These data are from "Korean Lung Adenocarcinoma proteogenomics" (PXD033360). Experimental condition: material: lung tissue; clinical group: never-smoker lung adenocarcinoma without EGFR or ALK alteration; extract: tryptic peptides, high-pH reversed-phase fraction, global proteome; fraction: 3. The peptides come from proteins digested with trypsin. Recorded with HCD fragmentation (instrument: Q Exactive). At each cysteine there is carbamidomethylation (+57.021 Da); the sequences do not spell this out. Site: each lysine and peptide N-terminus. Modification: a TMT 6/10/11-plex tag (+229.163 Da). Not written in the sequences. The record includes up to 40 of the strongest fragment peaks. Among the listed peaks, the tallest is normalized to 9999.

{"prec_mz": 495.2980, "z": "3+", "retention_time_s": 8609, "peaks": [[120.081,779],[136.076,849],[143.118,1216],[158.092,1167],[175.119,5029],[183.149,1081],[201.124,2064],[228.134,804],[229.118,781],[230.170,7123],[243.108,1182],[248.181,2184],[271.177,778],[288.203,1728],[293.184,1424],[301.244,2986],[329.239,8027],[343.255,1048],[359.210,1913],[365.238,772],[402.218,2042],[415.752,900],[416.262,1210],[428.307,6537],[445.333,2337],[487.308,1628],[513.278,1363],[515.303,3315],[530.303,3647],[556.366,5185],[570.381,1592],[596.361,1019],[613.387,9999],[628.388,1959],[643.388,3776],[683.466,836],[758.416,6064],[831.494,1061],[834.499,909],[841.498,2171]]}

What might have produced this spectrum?
  VVQGIDLNQIR (very high)

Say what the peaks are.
{"y1-NH3": 158.092, "y1": 175.119, "internal ID-CO": 201.124, "internal VQ": 228.134, "internal ID": 229.118, "tag ion": 230.170, "internal NQ": 243.108, "y2-NH3": 271.177, "y2": 288.203, "a1": 301.244, "b1": 329.239, "y3": 416.262, "b2": 428.307, "y4-NH3": 513.278, "y4": 530.303, "b3": 556.366, "b4-NH3": 596.361, "b4": 613.387, "y5": 643.388, "y6": 758.416, "b6": 841.498}

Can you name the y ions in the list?
y1, y2, y3, y4, y5 and y6.

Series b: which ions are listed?
b1, b2, b3, b4 and b6.

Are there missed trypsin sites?
Missed sites: 0.

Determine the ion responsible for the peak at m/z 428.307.
The ion b2 gives the peak at m/z 428.307; it corresponds to the first 2 residues (VV), charge 1+.